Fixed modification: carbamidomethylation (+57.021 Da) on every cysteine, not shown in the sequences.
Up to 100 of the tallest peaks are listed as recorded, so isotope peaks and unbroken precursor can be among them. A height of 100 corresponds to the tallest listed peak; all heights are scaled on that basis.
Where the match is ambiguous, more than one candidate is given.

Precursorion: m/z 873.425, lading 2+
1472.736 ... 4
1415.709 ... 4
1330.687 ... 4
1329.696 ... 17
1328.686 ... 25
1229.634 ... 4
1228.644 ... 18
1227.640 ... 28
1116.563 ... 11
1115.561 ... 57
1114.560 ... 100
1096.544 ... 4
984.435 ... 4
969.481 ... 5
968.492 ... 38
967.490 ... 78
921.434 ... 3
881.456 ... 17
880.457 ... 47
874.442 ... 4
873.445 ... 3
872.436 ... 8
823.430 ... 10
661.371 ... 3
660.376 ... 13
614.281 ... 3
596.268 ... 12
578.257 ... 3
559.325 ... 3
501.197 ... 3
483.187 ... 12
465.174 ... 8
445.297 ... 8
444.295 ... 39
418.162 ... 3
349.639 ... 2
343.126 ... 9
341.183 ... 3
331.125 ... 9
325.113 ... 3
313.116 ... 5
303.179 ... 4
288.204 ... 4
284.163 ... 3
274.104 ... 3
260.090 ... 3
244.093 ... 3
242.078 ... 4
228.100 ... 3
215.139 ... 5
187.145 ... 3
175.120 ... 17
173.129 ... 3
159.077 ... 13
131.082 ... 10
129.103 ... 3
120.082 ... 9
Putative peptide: SADGSTLFSGYTDGVIR
Match confidence: 99%
Competing matches: none found
PTMs: none
Elemental formula: C75H116N20O28
Monoisotopic mass: 1744.8268 Da
Matched intensity: 85%
Neutral mass: 1744.835 Da
Termini: one end was not made by the enzyme
Residues whose order the peaks leave open: S1-A2, G14-V15
Identified fragments:
1114.560,y10
967.490,y9
1115.561,y10 iso1
880.457,y8
444.295,y4
968.492,y9 iso1
1227.640,y11
1328.686,y12
1228.644,y11 iso1
881.456,y8 iso1
1329.696,y12 iso1
175.120,y1
660.376,y6
159.077,b2
1116.563,y10 iso2
131.082,a2
823.430,y7
331.125,b4
120.082,F immonium
445.297,y4 iso1
313.116,b4-H2O
215.139,internal-TL
242.078,internal-DGS-H2O
1472.736,y14
1096.544,y10-H2O
288.204,y2
1415.709,y13
559.325,y5
274.104,b3
614.281,b7-H2O
260.090,internal-DGS
501.197,b6-H2O
244.093,internal-ADG
418.162,b5
187.145,internal-TL-CO

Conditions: Sample species: Arabidopsis thaliana. Conditions of this sample: strain: Col-0; genotype: wild type; material: seedlings (cotyledons); treatment: lincomycin; time: 6 days after sowing; extract: soluble protein fraction. Enzymatic digestion was performed using trypsin. Instrument | Q Exactive.